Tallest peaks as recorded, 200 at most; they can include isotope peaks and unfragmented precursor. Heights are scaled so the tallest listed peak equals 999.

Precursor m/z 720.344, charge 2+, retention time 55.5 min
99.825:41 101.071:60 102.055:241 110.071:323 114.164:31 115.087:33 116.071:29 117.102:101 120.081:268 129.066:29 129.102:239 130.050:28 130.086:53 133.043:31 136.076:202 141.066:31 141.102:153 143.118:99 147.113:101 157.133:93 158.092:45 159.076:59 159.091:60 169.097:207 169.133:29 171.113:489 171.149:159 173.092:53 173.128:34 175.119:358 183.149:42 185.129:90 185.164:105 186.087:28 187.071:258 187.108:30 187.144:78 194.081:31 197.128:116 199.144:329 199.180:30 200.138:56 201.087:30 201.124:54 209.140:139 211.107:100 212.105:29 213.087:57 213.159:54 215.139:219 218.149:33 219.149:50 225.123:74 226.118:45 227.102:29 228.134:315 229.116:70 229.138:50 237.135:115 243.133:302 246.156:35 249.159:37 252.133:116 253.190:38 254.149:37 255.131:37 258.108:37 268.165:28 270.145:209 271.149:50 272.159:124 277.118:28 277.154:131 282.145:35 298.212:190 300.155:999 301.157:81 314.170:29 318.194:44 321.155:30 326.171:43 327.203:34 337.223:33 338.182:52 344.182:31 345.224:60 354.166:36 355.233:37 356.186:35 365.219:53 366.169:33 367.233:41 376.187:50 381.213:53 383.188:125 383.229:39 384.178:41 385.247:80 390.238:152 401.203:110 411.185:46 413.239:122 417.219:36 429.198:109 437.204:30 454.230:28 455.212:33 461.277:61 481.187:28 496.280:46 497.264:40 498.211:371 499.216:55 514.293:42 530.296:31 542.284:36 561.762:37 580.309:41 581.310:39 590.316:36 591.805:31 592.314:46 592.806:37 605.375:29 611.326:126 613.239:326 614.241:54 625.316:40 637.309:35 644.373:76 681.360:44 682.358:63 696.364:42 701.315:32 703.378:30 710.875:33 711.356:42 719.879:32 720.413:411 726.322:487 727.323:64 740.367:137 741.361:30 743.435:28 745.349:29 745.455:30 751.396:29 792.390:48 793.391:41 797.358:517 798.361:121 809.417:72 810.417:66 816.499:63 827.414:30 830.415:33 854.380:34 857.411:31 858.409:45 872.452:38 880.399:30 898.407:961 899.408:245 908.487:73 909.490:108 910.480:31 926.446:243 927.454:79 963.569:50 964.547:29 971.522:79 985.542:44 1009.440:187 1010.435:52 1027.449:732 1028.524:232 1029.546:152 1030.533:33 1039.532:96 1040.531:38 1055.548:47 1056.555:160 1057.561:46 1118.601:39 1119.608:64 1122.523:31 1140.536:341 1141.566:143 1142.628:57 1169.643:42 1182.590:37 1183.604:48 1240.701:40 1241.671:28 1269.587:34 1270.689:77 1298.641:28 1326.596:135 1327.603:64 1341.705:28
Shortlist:
#1 LGELETALDC(cam)YR - confident, 99%
PTMs: carbamidomethylation on C10
Calculated mass: 1438.6762 Da
Matched intensity: 48%
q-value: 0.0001
Precursor neutral mass: 1438.673 Da
Residues whose order the peaks leave open: none
Assignments:
| m/z | ion |
|---|---|
| 102.055 | immonium E |
| 133.043 | immonium C(cam) |
| 136.076 | immonium Y |
| 143.118 | a2 |
| 157.133 | int(AL-CO) |
| 158.092 | y1-NH3 |
| 159.076 | int(GE-CO) |
| 171.113 | b2 |
| 173.092 | int(TA) |
| 175.119 | y1 |
| 185.129 | int(AL) |
| 187.071 | int(GE) |
| 201.124 | int(LD-CO) |
| 215.139 | int(EL-CO) |
| 225.123 | int(EL-H2O) |
| 229.116 | int(LD) |
| 243.133 | int(EL) |
| 272.159 | a3 |
| 282.145 | b3-H2O |
| 300.155 | b3 |
| 301.157 | b3 isotope |
| 321.155 | y2-NH3 |
| 326.171 | int(LET-H2O) |
| 338.182 | y2 |
| 344.182 | int(LET) |
| 385.247 | a4 |
| 401.203 | int(TALD) |
| 413.239 | b4 |
| 429.198 | int(GELE) |
| 481.187 | y3-NH3 |
| 498.211 | y3 |
| 499.216 | y3 isotope |
| 542.284 | b5 |
| 561.762 | y9-H2O^2+ |
| 613.239 | y4 |
| 614.241 | y4 isotope |
| 625.316 | b6-H2O |
| 726.322 | y5 |
| 727.323 | y5 isotope |
| 797.358 | y6 |
| 798.361 | y6 isotope |
| 880.399 | y7-H2O |
| 898.407 | y7 |
| 899.408 | y7 isotope |
| 1009.440 | y8-H2O |
| 1010.435 | y8-H2O isotope |
| 1027.449 | y8 |
| 1122.523 | y9-H2O |
| 1140.536 | y9 |
| 1326.596 | y11 |
| 1327.603 | y11 isotope |
Likely co-fragmented peptide: VVVIGGGNVAIDVAR, charge 2, m/z 719.92; its peaks: b2 199.144, y2 246.156, b3 298.212, y3 345.224, y6 644.373, y7 743.435, y10 971.522, y13 1240.701

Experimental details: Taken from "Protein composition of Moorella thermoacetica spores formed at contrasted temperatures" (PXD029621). Sample source (organism): Moorella thermoacetica ATCC 39073. Sample conditions: strain: ATCC 39073; material: spores; treatment: sporulation at 55 °C; medium: meat liver agar; extract: total spore protein extract. Digested with trypsin. The peptide ions were fragmented by HCD; the mass spectrometer was Exactive Plus.